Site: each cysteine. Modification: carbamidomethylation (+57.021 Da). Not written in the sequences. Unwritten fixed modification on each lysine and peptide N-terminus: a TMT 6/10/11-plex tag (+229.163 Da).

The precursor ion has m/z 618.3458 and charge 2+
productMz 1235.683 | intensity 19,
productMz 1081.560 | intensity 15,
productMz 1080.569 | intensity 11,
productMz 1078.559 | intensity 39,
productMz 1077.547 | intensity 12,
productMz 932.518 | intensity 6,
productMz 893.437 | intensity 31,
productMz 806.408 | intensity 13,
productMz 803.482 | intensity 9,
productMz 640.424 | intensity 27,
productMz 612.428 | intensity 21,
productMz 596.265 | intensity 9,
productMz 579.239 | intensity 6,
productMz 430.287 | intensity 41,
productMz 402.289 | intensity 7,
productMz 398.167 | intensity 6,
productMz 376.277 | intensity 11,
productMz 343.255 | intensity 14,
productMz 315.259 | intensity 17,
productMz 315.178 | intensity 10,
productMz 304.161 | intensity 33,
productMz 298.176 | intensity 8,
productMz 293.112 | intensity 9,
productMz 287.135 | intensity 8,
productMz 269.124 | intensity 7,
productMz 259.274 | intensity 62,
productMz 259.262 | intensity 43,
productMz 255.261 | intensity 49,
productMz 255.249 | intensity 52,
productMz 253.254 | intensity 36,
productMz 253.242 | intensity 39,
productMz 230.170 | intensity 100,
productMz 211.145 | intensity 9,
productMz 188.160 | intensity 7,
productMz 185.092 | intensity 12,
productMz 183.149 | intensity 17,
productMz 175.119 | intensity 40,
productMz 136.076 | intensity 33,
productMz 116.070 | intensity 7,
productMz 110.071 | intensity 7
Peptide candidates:
  ISPIYEER (0.99)
Calculated monoisotopic mass: 1234.6760 Da; Error: +0.8 ppm; Intensity explained: 48%; Backbone bonds with an ion: 6 of 7; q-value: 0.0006; Residues whose order the peaks leave open: P3-I4
Matched peaks: Y immonium = 136.076; y1 = 175.119; cleaved tag = 230.170; y2-NH3 = 287.135; internal-SPI = 298.176; y2 = 304.161; a1 = 315.259; b1 = 343.255; a2 = 402.289; b2 = 430.287; y4-NH3 = 579.239; y4 = 596.265; a4 = 612.428; b4 = 640.424; b5 = 803.482; y6 = 806.408; y7 = 893.437; precursor = 1235.683

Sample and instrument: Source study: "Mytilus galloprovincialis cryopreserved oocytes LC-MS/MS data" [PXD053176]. The biological material was derived from Mytilus galloprovincialis. Conditions of this sample: material: oocytes; multiplexed conditions: seawater control, DMSO 1.5 M, ethylene glycol 1.5 M, each cryoprotectant with flash freezing or monitored slow freezing; fraction: 2. Digestion: trypsin. These spectra were measured on LTQ Orbitrap Elite.